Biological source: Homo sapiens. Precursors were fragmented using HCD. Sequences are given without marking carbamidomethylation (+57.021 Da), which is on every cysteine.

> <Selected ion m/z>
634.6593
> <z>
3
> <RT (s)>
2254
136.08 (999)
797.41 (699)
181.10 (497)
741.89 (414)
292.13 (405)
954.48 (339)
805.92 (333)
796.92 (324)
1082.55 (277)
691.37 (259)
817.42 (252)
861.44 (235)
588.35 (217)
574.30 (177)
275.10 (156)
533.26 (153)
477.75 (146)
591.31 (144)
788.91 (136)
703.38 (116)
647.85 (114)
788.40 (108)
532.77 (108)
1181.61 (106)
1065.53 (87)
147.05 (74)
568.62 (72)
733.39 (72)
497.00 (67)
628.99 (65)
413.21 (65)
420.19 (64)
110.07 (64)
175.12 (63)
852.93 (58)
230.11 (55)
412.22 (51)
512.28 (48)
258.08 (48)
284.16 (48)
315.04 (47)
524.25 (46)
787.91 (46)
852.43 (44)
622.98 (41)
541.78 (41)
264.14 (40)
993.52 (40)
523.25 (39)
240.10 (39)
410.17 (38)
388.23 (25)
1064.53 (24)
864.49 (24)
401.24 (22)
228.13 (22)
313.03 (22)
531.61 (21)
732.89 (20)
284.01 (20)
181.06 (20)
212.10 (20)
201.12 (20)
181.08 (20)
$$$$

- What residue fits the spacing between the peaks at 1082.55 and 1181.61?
  The gap is 99.06, which matches valine (V), residue mass 99.07.

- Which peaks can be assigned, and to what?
  175.12: y(1) | 388.23: y(3) | 588.35: y(5) | 703.38: y(6) | 817.42: y(7) | 954.48: y(8) | 477.75: y(8)++ | 1082.55: y(9) | 541.78: y(9)++ | 1181.61: y(10) | 591.31: y(10)++ | 647.85: y(11)++ | 691.37: y(12)++ | 741.89: y(13)++ | 805.92: y(14)++ | 292.13: b(2) | 420.19: b(3) | 1064.53: y(9)-H2O | 1065.53: y(9)-NH3 | 532.77: y(9)-H2O++ | 533.26: y(9)-NH3++ | 732.89: y(13)-H2O++ | 733.39: y(13)-NH3++ | 796.92: y(14)-H2O++ | 797.41: y(14)-NH3++ | 861.44: y(15)-NH3++ | 275.10: b(2)-NH3 | 264.14: a(2) | 628.99: parent-NH3+++ | 201.12: int(SL) | 212.10: int(QT-H2O) | 228.13: int(VQ) | 230.11: int(QT) | 401.24: int(TSLV) | 110.07: imm. H | 136.08: imm. Y

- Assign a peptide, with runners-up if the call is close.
  YQQTSLVQHNDSLNVR (0.99)

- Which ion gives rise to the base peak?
  The peak at m/z 136.08 is the ion imm. Y, which here means the immonium ion of tyrosine.

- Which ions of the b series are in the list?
  b2 and b3.

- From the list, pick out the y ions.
  y1, y3, y5, y6, y7, y8, y9, y10, y11, y12, y13 and y14.

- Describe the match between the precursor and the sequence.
  The calculated m/z equals 634.6537; accordingly, the error equals +8.9 ppm.